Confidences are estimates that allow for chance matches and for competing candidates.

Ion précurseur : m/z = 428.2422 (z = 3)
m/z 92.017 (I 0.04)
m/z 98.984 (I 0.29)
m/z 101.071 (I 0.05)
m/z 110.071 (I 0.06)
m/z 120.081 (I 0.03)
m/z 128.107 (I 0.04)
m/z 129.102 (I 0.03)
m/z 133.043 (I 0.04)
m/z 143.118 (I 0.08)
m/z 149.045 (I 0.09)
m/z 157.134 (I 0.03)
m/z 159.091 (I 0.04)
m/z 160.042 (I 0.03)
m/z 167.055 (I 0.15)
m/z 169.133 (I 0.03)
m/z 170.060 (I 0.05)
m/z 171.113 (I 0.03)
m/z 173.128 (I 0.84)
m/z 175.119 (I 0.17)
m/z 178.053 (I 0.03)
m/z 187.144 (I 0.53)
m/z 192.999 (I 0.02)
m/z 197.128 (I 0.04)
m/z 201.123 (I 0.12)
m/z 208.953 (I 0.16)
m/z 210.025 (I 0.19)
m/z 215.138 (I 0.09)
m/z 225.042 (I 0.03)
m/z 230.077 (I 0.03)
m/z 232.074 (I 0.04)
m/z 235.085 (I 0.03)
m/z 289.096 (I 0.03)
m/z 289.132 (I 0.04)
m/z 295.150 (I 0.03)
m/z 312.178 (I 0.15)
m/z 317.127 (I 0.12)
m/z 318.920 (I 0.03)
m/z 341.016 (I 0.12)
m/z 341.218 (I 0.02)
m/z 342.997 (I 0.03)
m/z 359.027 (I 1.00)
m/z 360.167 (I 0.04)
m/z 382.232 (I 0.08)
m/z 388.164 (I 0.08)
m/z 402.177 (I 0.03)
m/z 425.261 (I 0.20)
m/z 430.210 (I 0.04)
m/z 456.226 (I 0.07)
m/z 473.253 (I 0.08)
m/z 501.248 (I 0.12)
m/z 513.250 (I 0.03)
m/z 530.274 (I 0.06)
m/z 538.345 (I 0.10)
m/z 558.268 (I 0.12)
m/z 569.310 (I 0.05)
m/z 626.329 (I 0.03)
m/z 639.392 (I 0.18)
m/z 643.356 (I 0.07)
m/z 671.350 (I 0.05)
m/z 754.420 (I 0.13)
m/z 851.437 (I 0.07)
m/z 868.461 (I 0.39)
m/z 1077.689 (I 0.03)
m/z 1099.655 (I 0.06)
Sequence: SLTLNDTLLHR, probability 99%
Modifications: none
Molecular formula: C55H95N17O18
Precursor error: +0.5 ppm
Bond coverage: 8 of 10
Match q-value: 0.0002
Protein: Calpain-1 catalytic subunit (CAPN1, P07384)
Position in protein: 123-133
Observed mass: 1281.705 Da
Order not shown by the fragments: S1-L2, T3-L4
Peak assignments:
175.119: y1
312.178: y2
425.261: y3
538.345: y4
639.392: y5
754.420: y6
868.461: y7
201.123: b2
295.150: y2-NH3
851.437: y7-NH3
173.128: a2
110.071: imm. H

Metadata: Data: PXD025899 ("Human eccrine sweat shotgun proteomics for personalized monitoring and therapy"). Species: Homo sapiens. Sample conditions: material: eccrine sweat; clinical group: healthy. Digestion of the proteins employed trypsin. MS/MS acquired on Q Exactive Plus. Processing: isotope clusters collapsed and converted to charge 1; other peaks left as measured.